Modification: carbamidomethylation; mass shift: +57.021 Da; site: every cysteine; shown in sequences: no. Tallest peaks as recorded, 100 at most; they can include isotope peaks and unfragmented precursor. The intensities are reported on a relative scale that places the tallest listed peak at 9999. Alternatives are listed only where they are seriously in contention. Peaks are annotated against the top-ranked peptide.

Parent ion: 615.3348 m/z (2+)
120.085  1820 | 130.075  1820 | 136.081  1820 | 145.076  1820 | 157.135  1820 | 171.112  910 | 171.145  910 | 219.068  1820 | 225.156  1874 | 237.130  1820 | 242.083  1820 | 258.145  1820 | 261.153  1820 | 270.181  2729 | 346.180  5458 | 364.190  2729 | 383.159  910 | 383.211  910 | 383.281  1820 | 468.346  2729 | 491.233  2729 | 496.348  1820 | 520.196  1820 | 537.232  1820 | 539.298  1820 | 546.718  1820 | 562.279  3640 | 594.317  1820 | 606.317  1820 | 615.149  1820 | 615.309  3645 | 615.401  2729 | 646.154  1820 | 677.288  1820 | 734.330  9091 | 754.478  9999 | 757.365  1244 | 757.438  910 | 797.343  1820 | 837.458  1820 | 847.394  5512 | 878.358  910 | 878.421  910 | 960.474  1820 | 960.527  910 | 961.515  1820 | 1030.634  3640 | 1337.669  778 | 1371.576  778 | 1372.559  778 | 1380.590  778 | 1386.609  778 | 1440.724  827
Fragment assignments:
- b2, 171.11
- b3, 270.18
- y4, 491.23
- b5, 496.35
- y5, 562.28
- prec-18^2+, 606.32
- y6, 677.29
- y7, 734.33
- y8, 847.39
- y9, 960.47
Suggested sequence: GLVLLGDAANMR (confident)
Modified residues: none
Formula: C52H92N16O16S
Precursor mass error: -3.9 ppm
Bonds covered: 7 of 11
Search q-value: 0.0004
Neutral mass: 1228.655 Da
Residues whose order the peaks leave open: G1-L2, A9-R12

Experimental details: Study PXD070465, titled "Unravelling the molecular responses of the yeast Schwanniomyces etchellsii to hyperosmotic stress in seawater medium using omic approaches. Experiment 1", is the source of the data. Cleavage enzyme: trypsin. These spectra were measured on TripleTOF 6600+.